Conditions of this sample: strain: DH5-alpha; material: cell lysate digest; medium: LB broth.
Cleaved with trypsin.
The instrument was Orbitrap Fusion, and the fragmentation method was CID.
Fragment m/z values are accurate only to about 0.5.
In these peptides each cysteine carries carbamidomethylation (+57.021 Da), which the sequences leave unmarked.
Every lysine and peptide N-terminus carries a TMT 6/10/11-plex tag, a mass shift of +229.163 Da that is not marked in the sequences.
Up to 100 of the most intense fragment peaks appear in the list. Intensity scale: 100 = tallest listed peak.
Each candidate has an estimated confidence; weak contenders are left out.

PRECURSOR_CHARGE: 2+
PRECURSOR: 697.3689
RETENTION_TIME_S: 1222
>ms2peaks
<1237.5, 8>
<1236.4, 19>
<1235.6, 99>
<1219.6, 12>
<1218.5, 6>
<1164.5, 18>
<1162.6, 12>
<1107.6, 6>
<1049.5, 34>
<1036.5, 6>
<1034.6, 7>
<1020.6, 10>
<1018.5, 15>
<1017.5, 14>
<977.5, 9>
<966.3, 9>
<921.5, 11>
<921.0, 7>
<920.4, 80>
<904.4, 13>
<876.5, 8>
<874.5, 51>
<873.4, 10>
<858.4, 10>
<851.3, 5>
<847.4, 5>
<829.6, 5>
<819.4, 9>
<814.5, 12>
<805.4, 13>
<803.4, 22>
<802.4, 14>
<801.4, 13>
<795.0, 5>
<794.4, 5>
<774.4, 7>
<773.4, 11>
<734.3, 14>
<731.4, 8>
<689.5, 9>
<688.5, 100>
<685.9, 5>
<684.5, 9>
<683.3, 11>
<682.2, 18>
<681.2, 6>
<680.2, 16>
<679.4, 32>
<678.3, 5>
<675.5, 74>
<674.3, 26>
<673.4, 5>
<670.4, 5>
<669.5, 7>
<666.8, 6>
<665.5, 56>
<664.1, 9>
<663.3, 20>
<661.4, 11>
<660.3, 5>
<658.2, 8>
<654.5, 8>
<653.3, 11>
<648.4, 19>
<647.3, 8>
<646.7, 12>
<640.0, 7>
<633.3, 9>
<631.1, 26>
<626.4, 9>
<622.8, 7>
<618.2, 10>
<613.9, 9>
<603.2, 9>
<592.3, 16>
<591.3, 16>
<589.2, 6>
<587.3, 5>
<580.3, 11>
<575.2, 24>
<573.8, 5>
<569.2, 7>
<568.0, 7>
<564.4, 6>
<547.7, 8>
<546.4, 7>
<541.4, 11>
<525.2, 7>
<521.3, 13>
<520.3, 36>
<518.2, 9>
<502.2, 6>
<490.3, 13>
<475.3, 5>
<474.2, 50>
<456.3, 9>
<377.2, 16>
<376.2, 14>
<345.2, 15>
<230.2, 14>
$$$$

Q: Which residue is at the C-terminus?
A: R, that is, arginine.

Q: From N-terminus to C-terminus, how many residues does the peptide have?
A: A total of 12 residues.

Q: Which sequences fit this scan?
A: GSFAAAADELGR (secure, 99%)

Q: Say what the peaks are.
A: y3+ 345.2, y4+ 474.2, y4+ isotope 475.3, b3+ 521.3, a4+ 564.4, y5+ 589.2, b4+ 592.3, y6+ 660.3, b5+ 663.3, b5+ isotope 664.1, p-H2O++ 688.5, y7+ 731.4, b6+ 734.3, y8+ 802.4, b7+ 805.4, y9+ 873.4, b8+ 920.4, y10+ 1020.6, b9+ 1049.5, y11+ 1107.6, b10+ 1162.6, b11+ 1219.6

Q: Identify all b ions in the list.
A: b3, b4, b5, b6, b7, b8, b9, b10 and b11.